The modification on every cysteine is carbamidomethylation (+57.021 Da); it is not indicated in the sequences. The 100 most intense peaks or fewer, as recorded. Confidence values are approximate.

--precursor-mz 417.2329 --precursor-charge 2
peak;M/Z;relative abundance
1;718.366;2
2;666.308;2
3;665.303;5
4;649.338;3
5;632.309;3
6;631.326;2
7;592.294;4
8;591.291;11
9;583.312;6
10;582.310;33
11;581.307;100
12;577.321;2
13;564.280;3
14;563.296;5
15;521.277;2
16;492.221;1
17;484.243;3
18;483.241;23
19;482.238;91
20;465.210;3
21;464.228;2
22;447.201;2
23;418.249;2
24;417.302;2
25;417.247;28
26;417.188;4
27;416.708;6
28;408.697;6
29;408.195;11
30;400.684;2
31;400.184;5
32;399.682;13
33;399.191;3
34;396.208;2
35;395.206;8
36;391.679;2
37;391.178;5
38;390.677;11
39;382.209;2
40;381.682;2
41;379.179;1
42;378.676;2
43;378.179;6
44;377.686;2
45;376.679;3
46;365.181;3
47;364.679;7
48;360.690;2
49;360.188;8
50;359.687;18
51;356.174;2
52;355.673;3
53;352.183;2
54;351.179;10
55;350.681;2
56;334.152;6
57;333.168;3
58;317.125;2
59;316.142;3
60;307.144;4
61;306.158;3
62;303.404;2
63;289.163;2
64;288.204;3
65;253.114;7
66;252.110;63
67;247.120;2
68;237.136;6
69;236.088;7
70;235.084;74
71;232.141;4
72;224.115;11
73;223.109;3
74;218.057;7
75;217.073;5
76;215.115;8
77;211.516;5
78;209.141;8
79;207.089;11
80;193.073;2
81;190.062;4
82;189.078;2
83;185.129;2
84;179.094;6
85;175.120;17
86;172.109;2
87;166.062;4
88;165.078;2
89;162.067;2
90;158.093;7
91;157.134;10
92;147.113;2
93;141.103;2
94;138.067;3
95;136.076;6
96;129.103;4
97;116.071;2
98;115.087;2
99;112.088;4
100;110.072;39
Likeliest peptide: AIQTICK (fairly high)
PTMs: only the fixed ones | Formula: C35H64N10O11S | Monoisotopic mass: 832.4477 Da | Intensity explained: 4% | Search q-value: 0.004 | Protein match: Small ribosomal subunit protein uS5m (mRpS5, Q8SYP9) | Protein's organism: Drosophila melanogaster
Explained peaks:
| m/z | ion |
|---|---|
| 147.11 | y1 |
| 307.14 | y2 |
| 521.28 | y4 |
| 649.34 | y5 |
| 185.13 | b2 |
| 129.10 | y1-H2O |
| 631.33 | y5-H2O |
| 632.31 | y5-NH3 |
| 157.13 | a2 |

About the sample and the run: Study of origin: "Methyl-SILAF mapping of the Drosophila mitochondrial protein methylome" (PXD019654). Organism: Drosophila melanogaster. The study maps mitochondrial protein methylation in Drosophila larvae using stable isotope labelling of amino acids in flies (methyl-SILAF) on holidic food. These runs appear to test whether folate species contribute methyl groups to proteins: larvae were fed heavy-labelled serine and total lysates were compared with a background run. The proteins were cleaved with trypsin. Fragmentation: HCD.